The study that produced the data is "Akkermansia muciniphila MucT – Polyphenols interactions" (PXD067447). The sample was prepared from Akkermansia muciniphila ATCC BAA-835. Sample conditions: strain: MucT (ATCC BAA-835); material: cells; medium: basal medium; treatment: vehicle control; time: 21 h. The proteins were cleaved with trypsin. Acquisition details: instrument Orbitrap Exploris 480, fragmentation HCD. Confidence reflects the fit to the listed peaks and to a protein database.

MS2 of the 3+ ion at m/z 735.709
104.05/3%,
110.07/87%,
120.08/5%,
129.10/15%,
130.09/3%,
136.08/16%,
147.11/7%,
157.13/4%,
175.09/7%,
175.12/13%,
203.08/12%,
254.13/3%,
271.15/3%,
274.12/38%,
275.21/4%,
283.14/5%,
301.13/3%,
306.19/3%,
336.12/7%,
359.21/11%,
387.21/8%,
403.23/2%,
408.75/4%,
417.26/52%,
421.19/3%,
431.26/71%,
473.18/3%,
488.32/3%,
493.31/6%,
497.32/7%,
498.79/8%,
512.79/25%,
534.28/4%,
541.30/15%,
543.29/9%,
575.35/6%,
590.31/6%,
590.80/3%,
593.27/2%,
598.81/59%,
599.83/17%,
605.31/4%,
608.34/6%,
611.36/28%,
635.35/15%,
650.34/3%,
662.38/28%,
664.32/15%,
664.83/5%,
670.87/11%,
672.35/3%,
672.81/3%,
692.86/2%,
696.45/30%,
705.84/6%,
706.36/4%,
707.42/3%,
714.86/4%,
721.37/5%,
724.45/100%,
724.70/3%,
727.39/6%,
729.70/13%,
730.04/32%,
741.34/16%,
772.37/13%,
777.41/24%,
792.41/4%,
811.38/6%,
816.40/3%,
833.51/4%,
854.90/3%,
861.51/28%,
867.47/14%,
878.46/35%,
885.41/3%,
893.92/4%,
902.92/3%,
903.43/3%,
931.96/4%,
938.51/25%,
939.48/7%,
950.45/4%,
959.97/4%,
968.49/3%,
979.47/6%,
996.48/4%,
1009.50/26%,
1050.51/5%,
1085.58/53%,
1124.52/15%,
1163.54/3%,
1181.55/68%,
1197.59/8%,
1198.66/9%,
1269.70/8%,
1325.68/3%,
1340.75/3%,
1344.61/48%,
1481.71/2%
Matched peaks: {"175.12": "y1", "488.32": "y4", "575.35": "y5", "662.38": "y6", "777.41": "y7", "878.46": "y8", "1009.50": "y9", "1124.52": "y10", "1181.55": "y11", "1344.61": "y12", "672.81": "y12^2+", "741.34": "y13^2+", "854.90": "y15^2+", "271.15": "b2", "497.32": "b4", "611.36": "b5", "306.19": "b5^2+", "724.45": "b6", "861.51": "b7", "431.26": "b7^2+", "512.79": "b8^2+", "541.30": "b9^2+", "598.81": "b10^2+", "714.86": "b12^2+", "772.37": "b13^2+", "902.92": "b16^2+", "1163.54": "y11-18", "254.13": "b2-17", "707.42": "b6-17", "893.92": "b16-18^2+", "950.45": "b17-18^2+", "696.45": "a6", "833.51": "a7", "729.70": "precursor-18^3+", "730.04": "precursor-17^3+", "301.13": "internal HY", "336.12": "internal YGD", "473.18": "internal HYGD", "104.05": "imm M", "110.07": "imm H", "136.08": "imm Y"}
Top hit: NRLINLHYGDMTDSSSLIR - confident
Elemental formula: C93H153N29O31S; Theoretical neutral mass: 2204.1008 Da; Share of listed intensity explained: 63%; Bond coverage: 15 of 18; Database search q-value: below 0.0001; Protein: GDP-mannose 4,6-dehydratase (gmd, B2URI9); Residues: 59-77; Precursor neutral mass: 2204.105 Da; Stretches of unproven order: N1-R2
Apparently also in the isolation window: MAAIFAMKDAFKK [z=2] - y1 147.11, b2 203.08, b3 274.12, y2 275.21, b4 387.21, y4 493.31, b6 605.31, y5 608.34, y7 867.47, y8 938.51, b9 979.47, b10 1050.51, y9 1085.58, b11 1197.59, y10 1198.66, y11 1269.70, b12 1325.68